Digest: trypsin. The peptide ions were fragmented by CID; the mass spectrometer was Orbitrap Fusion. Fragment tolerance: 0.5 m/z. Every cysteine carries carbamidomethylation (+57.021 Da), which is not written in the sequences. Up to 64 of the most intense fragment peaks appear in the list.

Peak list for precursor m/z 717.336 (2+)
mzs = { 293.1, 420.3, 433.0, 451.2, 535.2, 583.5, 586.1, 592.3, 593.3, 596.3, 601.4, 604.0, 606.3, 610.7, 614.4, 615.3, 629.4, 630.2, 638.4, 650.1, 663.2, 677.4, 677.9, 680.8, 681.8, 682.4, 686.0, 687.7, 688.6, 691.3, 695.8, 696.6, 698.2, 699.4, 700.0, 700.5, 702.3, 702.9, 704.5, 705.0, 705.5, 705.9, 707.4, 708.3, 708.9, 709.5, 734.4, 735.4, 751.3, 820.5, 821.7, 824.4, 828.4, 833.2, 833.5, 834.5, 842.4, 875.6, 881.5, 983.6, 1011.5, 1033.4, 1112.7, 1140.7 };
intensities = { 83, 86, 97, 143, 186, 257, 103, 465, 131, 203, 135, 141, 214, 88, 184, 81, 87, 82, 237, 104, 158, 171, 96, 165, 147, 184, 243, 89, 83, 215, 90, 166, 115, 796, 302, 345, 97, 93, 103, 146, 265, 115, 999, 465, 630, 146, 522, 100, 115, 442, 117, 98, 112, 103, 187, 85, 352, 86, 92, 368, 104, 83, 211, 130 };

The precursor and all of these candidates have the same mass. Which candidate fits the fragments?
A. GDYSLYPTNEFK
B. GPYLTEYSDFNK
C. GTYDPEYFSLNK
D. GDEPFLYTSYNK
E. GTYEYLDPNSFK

Candidate E.

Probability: 99%
Peaks accounted for: 451.2 b(4); 592.3 y(5); 593.3 y(5) iso1; 596.3 b(5)-H2O; 614.4 b(5); 615.3 b(5) iso1; 638.4 y(10)²⁺; 707.4 y(6); 820.5 y(7); 824.4 b(7)-H2O; 842.4 b(7); 983.6 y(8); 1112.7 y(9); 1140.7 b(10)